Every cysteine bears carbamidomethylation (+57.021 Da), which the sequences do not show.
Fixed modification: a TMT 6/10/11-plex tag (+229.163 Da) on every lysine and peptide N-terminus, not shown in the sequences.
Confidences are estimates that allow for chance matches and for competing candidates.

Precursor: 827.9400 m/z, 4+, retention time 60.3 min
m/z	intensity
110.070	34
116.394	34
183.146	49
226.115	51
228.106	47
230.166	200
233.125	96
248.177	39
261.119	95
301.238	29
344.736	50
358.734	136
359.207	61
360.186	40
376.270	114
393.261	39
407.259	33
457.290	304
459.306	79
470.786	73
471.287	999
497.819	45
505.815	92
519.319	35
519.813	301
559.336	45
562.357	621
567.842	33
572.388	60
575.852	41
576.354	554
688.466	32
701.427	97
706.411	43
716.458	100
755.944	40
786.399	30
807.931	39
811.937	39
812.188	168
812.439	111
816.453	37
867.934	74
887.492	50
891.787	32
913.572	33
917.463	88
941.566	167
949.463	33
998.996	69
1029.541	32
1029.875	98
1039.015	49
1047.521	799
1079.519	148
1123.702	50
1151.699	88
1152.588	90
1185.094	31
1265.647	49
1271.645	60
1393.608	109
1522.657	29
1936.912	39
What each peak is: 230.166 [intact tag]; 358.734 [b2++]; 359.207 [b1]; 360.186 [int. PYV]; 376.270 [y1]; 407.259 [b3++]; 459.306 [y2-CH4SO]; 471.287 [b4++]; 519.813 [b5++]; 567.842 [b6-NH3++]; 572.388 [y3-CH4SO]; 576.354 [b6++]; 688.466 [a2]; 701.427 [y4-CH4SO]; 706.411 [b8++]; 716.458 [b2]; 755.944 [b9++]; 811.937 [p-CH4SO++++]; 816.453 [y5-CH4SO]; 887.492 [y6-CH4SO]; 891.787 [b20+++]; 913.572 [a4]; 917.463 [y15-CH4SO++]; 941.566 [b4]; 949.463 [y15++]; 1047.521 [y17-CH4SO++]; 1079.519 [y17++]; 1123.702 [a6]; 1151.699 [b6]; 1271.645 [y10-CH4SO]
Call: EKPQPIPYVYGSRGPTEADELM(+15.99)K
Reliability: 90%
Modifications: oxidation on M22 | Monoisotopic mass: 3307.7731 Da | Error: -12.7 ppm | Explained intensity: 62% | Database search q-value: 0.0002 | Organism: Mus musculus | Measured neutral mass: 3307.731 Da | Order not fixed by the main ion series: P7-Y8, Y10-E20, L21-M22

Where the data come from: Taxonomy: Mus musculus. Recorded for this sample: run type: fraction series; material: striatum; mixed conditions: vehicle + L-dopa and sitagliptin + L-dopa; fraction: fraction 03. The proteins were cleaved with trypsin. These are HCD spectra acquired on Orbitrap Exploris 240.